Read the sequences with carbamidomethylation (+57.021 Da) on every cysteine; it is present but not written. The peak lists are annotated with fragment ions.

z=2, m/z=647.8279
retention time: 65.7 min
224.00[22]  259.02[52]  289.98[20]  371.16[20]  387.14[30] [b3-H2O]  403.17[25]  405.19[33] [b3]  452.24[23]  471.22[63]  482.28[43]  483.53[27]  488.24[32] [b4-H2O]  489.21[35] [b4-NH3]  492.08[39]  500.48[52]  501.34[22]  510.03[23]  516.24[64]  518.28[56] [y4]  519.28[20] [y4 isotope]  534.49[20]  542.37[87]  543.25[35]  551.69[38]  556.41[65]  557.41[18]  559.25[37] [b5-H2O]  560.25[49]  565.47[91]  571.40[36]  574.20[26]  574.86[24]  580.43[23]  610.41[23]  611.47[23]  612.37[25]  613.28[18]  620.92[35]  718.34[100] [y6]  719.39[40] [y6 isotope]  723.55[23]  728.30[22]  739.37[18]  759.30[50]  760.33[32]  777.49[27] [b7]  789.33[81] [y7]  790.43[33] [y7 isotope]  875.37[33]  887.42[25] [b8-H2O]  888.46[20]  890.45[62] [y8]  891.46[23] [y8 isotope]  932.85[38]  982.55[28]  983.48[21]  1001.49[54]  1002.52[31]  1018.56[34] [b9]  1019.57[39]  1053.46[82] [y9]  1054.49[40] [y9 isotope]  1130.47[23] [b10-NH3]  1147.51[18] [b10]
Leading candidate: QLYTAAEKIEE (prob. 50%); alternatively QIYTAAEKIEE (prob. 50%)

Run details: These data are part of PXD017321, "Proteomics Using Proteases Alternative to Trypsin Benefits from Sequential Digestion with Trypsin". The analysed material came from Schizosaccharomyces pombe OY26. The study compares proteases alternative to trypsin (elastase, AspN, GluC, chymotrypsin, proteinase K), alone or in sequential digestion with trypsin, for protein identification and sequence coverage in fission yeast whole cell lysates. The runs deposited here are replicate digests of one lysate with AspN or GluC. Recorded for this sample: strain: oy26; material: whole cell lysate; extract: in-gel digest with GluC. Peptides were generated by digestion with Glu-C. Fragmentation: CID; instrument: LTQ Orbitrap Elite. Fragment masses are of low resolution, good to about 0.5 m/z.